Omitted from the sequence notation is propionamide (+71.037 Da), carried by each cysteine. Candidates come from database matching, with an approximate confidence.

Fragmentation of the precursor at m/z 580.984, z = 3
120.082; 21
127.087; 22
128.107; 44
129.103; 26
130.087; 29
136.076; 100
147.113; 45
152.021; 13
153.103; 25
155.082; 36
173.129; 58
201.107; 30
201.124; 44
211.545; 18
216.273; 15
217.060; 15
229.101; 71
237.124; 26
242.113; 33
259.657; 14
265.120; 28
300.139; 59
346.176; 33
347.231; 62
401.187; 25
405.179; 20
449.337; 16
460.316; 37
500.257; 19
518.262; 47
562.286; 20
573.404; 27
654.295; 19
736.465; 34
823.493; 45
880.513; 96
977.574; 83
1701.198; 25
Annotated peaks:
y(1) +K 147.113
y(3) +SI 347.231
y(4) +I 460.316
y(5) +L 573.404
y(6) +Y 736.465
y(7) +S 823.493
y(8) +G 880.513
y(9) +P 977.574
b(2) +VT 201.124
b(5) +YTP 562.286
y(1)-H2O 129.103
y(1)-NH3 130.087
b(3)-H2O 346.176
a(2) 173.129
int PG-CO 127.087
int PG 155.082
int PM-CO 201.107
int PM 229.101
int TY-CO 237.124
int PGS 242.113
int TY 265.120
int PMA 300.139
int TPMA 401.187
int PGSY 405.179
int PGSYL 518.262
Y immonium 136.076
Assignment: VTYTPMAPGSYLISIK
Confidence: firm
PTMs: none
Calculated monoisotopic mass: 1739.9168 Da
From protein: Filamin-A (FLNA, P21333)
Protein positions: 2485-2500
Protein's organism: Homo sapiens
Measured neutral mass: 1739.930 Da
Residues whose order the peaks leave open: V1-T2, Y3-P5, M6-A7, S14-I15

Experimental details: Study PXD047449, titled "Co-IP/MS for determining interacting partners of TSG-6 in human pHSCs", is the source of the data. Species: Homo sapiens. Experimental condition: material: primary hepatic stellate cells; treatment: vehicle (PBS); time: 2 h; extract: anti-His tag co-immunoprecipitation. The protease used was trypsin. Instrument: Orbitrap Fusion (fragmentation by HCD).